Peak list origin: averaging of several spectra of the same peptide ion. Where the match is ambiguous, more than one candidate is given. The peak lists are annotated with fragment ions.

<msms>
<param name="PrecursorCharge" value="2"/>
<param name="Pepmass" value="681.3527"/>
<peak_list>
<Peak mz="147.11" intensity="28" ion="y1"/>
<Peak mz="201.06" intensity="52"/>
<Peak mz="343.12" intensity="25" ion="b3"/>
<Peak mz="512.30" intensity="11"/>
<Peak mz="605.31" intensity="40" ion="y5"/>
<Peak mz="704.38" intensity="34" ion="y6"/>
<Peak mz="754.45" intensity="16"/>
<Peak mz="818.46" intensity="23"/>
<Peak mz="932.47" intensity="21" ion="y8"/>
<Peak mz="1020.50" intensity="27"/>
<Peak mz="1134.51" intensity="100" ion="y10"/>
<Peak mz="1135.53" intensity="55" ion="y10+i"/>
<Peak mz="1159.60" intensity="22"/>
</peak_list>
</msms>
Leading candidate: NLDSDLVDLMVK
Confidence: 99%
Modified residues: none
Molecular formula: C58H100N14O21S
Monoisotopic mass: 1360.6908 Da
Bonds covered: 6 of 11

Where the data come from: Sample source (organism): Zea mays. Frag. method: HCD. Low-resolution MS/MS; allow 0.5 m/z on fragment masses.